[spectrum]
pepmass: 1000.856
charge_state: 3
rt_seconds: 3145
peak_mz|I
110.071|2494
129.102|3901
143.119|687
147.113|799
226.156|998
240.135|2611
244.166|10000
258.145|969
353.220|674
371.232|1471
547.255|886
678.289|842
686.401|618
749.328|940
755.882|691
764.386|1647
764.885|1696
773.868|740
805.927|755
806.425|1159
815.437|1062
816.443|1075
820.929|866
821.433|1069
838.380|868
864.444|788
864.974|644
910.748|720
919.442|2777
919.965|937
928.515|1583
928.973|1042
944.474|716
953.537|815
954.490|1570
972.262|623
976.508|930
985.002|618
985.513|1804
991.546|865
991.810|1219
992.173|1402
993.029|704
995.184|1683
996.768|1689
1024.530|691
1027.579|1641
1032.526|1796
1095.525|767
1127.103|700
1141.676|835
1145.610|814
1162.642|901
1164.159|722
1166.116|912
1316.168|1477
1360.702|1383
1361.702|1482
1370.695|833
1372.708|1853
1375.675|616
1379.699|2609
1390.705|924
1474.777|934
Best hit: EKLGNEYNFPVVHLSQLLGLAMGMDPK
Match confidence: 0.99
Next best: none
Calculated mass: 2999.5249 Da
Share of listed intensity explained: 55%
From protein: H(2)/formate:CoB-CoM heterodisulfide,ferredoxin reductase subunit B2 (hdrB2, Q6LYD8)
Species: Methanococcus maripaludis
Neutral mass: 2999.546 Da
Annotated peaks: 110.071 (immonium H); 129.102 (y1-H2O); 147.113 (y1); 226.156 (y2-H2O); 240.135 (b2-H2O); 244.166 (y2); 258.145 (b2); 353.220 (b3-H2O); 371.232 (b3); 547.255 (y5); 749.328 (y7); 764.386 (b13^2); 764.885 (b13^2 isotope); 805.927 (y15^2); 806.425 (y15^2 isotope); 820.929 (b14^2); 821.433 (b14^2 isotope); 864.444 (b15^2); 919.442 (y9); 919.965 (b16-NH3^2); 976.508 (b17-NH3^2); 995.184 (parent-NH3^3); 1032.526 (y10); 1145.610 (y11); 1360.702 (y13); 1361.702 (y13 isotope); 1390.705 (b12)

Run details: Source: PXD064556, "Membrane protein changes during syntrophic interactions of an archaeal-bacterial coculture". Organisms in this study: Nitratidesulfovibrio vulgaris str. Hildenborough and Methanococcus maripaludis S2. Experimental condition: treatment: monoculture; material: whole cells; medium: CCMA medium, anaerobic, 37 °C; time: stationary phase. enzyme=trypsin. Spectra were acquired by HCD fragmentation; the instrument was Orbitrap Exploris 480.